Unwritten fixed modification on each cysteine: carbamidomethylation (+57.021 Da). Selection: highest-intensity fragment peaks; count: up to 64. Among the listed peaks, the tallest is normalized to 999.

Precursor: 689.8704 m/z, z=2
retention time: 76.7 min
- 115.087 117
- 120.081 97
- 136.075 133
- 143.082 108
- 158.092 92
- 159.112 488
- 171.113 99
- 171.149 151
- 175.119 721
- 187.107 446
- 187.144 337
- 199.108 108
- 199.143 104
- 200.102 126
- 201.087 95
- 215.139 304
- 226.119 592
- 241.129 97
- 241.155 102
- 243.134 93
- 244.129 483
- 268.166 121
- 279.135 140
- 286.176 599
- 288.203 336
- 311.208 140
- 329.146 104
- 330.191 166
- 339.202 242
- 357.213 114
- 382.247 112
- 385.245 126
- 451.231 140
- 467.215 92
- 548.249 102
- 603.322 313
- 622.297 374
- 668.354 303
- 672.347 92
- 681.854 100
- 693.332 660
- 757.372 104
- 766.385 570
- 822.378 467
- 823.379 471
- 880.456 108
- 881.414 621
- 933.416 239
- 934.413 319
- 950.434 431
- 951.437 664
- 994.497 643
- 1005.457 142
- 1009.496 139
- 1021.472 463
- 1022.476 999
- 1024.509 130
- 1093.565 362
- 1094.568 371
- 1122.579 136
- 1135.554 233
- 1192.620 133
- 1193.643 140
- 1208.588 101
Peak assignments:
y1 +R	175.119
y2 +L	288.203
y6	603.322
y7 +Y	766.385
y8 +D	881.414
y9 +L	994.497
y10 +V	1093.565
b2 +SV	187.107
b3 +V	286.176
b4 +V	385.245
y1-NH3	158.092
b3-H2O	268.166
a2	159.112
immonium Y	136.075
y10 M+1	1094.568
Top hit: SVVVLDYGSGNLR (prob. 0.99)
Modifications: none; Formula: C60H99N17O20; Theoretical neutral mass: 1377.7252 Da; Error: +0.7 ppm; Intensity explained: 34%; Protein: Imidazole glycerol phosphate synthase subunit HisH (hisH, P9WMM1); Species: Mycobacterium tuberculosis; Order taken from the database: S1-V2, G8-N11
Probable co-eluting peptide: AEM[Oxidation]KTDAATLAQEAGNFER, 3+, precursor 690.33. Ions: b2 201.087, y3 451.231, y5 622.297, y6 693.332, y7 822.378, y8 950.434, y9 1021.472

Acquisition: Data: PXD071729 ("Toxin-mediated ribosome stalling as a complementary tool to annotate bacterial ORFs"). In terms of species, the sample is from Mycobacterium tuberculosis H37Rv. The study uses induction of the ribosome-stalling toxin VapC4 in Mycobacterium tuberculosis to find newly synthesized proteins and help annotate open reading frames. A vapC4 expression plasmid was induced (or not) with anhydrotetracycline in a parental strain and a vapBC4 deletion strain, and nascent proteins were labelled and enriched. Cleavage enzyme: trypsin. The data come from Orbitrap Eclipse.